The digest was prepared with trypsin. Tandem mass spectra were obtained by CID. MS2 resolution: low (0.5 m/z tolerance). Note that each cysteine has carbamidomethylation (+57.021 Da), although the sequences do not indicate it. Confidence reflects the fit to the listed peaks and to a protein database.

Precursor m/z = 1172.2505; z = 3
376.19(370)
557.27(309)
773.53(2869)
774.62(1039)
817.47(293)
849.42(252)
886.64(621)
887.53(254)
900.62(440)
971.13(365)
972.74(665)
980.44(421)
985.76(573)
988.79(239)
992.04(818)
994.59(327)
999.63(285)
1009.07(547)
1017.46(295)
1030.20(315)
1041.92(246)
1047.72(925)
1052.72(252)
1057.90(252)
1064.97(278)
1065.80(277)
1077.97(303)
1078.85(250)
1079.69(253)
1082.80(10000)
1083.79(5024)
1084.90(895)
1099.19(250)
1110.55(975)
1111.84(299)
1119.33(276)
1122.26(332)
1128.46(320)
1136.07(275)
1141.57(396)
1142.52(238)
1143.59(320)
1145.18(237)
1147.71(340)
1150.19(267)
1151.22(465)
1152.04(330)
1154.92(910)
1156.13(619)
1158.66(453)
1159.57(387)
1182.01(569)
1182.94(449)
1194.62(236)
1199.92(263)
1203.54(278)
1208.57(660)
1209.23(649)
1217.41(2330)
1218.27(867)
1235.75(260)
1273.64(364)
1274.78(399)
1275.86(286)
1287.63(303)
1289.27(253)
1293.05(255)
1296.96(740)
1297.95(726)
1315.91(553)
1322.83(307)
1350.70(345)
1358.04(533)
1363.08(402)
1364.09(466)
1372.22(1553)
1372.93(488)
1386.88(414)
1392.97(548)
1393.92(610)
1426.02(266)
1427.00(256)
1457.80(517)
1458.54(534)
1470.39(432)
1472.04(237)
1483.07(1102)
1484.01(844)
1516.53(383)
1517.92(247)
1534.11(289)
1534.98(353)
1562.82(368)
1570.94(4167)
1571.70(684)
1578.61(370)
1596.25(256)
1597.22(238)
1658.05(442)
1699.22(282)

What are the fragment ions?
b3	376.19
y7	773.53
y7 M+1	774.62
b7	817.47
y8	886.64
y8 M+1	887.53
y9	985.76
y18^2+	992.04
y10	1082.80
y10 M+1	1083.79
b10-18	1141.57
b10-18 M+1	1142.52
b21^2+	1217.41
b11	1273.64
y12	1296.96
y12 M+1	1297.95
b12	1386.88
y13	1426.02
y13 M+1	1427.00
y14	1483.07
y14 M+1	1484.01

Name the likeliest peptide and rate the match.
* M(ox)DLPESQDNLNLFKEEIGEDVPVIPVSTITR: 90%